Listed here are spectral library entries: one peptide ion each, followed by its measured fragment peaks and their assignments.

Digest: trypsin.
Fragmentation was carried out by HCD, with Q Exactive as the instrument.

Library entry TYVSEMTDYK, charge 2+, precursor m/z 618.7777
[86.096,9]
[101.071,4]
[114.241,2]
[129.103,4] (y1-H2O)
[130.086,5] (y1-NH3)
[136.076,16] (imm Y)
[146.059,2]
[146.416,2]
[147.113,5] (y1)
[166.993,3]
[215.140,3]
[219.112,3]
[235.144,4]
[237.123,100] (a2)
[265.118,30] (b2)
[310.176,11] (y2)
[348.123,5] (internal SEM)
[504.457,9]
[526.252,4] (y4)
[533.411,3]
[582.867,12]
[600.876,10]
[657.287,6] (y5)
[835.132,3]
[855.365,3]
[873.367,25] (y7)
[874.359,11]
[972.438,20] (y8)
[1159.118,3]
Assignment confidence: 99%